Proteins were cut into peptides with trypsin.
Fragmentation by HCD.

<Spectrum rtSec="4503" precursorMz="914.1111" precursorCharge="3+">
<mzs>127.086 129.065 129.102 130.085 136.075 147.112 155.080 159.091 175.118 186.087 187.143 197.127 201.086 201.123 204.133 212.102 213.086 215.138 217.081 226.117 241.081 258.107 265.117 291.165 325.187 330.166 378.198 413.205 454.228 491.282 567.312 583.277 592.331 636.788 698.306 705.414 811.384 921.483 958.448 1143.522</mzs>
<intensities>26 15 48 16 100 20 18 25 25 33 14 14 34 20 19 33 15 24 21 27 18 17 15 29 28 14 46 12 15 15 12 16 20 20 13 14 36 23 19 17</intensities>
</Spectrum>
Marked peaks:
- 147.112: y1
- 204.133: y2
- 291.165: y3
- 378.198: y4
- 491.282: y5
- 592.331: y6
- 705.414: y7
- 921.483: y9
- 325.187: b3
- 567.312: b5
- 811.384: b7
- 958.448: b8
- 1143.522: b10
- 129.102: y1-H2O
- 130.085: y1-NH3
- 186.087: GQ internal
- 187.143: LT-CO internal
- 197.127: LT-H2O internal
- 201.086: EA internal
- 201.123: LS internal
- 212.102: PN internal
- 215.138: LT internal
- 217.081: SE internal
- 258.107: QE internal
- 330.166: LSE internal
- 454.228: PNLE internal
- 136.075: imm(Y)
Peptide: IPNLEEDFGQEAAEYLSELTLSSGK (0.98)
Modifications: none
Molecular formula: C120H186N28O45
Theoretical neutral mass: 2739.3127 Da
Explained intensity: 74%
Neutral mass: 2739.311 Da